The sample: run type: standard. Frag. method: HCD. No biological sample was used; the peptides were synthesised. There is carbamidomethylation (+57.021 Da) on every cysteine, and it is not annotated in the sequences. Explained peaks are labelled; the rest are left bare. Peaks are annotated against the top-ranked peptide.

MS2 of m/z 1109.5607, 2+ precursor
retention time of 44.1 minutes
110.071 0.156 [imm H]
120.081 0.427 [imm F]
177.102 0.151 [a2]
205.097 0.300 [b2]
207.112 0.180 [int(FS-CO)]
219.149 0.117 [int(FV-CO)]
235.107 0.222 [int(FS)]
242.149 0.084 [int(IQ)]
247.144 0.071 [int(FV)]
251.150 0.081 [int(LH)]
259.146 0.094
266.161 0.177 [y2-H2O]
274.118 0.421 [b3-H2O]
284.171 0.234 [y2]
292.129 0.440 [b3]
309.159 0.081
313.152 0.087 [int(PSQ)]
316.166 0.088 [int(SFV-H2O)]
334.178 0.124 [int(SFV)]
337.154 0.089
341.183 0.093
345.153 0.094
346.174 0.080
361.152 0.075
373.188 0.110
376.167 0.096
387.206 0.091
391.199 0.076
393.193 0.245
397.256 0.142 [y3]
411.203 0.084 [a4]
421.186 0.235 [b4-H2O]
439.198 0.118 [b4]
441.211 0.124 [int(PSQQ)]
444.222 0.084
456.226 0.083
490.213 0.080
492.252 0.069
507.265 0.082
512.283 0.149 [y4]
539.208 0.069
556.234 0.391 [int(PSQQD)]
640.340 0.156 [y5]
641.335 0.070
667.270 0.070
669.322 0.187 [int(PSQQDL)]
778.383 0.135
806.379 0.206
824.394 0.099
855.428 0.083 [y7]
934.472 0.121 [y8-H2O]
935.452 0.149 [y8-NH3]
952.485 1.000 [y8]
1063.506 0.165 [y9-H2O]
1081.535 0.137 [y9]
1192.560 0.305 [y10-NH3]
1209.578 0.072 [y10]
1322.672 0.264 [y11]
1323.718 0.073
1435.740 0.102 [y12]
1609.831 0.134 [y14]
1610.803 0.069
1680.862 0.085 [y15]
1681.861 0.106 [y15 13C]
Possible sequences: {"GFSFVASSLIQEPSQQDLHK": "99%"}
Modified residues: none; Elemental formula: C99H152N26O32; Intensity explained: 76%; Bonds covered: 15 of 19; Observed mass: 2217.107 Da